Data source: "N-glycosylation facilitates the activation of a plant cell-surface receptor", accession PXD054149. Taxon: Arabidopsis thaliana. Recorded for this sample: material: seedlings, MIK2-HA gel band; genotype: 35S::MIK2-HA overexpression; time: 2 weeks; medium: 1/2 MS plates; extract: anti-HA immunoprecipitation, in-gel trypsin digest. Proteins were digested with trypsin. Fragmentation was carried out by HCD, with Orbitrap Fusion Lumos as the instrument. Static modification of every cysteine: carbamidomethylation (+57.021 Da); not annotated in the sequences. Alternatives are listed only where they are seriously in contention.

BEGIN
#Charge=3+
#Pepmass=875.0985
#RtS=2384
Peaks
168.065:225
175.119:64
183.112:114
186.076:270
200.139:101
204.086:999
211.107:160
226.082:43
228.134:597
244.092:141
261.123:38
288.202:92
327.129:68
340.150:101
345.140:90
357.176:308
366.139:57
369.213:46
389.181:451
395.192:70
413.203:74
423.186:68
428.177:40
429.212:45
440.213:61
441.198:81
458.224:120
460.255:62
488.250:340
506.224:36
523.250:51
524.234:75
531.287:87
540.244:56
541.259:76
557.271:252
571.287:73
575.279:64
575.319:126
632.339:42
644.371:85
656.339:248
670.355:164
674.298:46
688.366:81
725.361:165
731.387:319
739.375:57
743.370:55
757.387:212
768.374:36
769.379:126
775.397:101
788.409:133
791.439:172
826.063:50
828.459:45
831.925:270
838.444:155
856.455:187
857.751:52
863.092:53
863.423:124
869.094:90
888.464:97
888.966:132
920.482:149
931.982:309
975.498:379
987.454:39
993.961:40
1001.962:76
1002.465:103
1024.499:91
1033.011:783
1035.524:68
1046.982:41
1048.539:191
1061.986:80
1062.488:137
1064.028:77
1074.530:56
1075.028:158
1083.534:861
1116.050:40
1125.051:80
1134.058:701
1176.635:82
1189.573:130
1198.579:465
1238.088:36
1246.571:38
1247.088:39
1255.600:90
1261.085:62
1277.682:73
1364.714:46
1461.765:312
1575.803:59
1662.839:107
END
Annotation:
175.12,y1
200.14,a2
211.11,b2-NH3
226.08,NE-H2O internal
228.13,b2
244.09,NE internal
288.20,y2
327.13,NET-H2O internal
340.15,b3-NH3
345.14,NET internal
357.18,b3
440.21,b4-H2O
441.20,b4-NH3
458.22,b4
531.29,y4
541.26,b5-H2O
644.37,y5
674.30,b6
731.39,y12^2
788.41,y13^2
791.44,y6
831.93,y14^2
869.09,precursor-H2O^3
888.46,y15^2
888.97,y15^2 isotope
920.48,y7
931.98,y16^2
975.50,y17^2
1024.50,y18-NH3^2
1033.01,y18^2
1048.54,y8
1074.53,y19-H2O^2
1075.03,y19-NH3^2
1083.53,y19^2
1125.05,y20-H2O^2
1134.06,y20^2
1176.64,y9
1189.57,y21-H2O^2
1198.58,y21^2
1247.09,y22-NH3^2
1255.60,y22^2
1277.68,y10
1364.71,y11
1461.77,y12
1575.80,y13
1662.84,y14
Candidate sequences:
  LNETTDSSISNPSTKQEFLNEIR: 99%
Modifications: none
Molecular formula: C110H179N31O43
Theoretical neutral mass: 2622.2773 Da
Precursor error: -1.4 ppm
Cleavages seen: 21 of 22
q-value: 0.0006
Neutral mass: 2622.274 Da
Residues the ladder does not order: N20-E21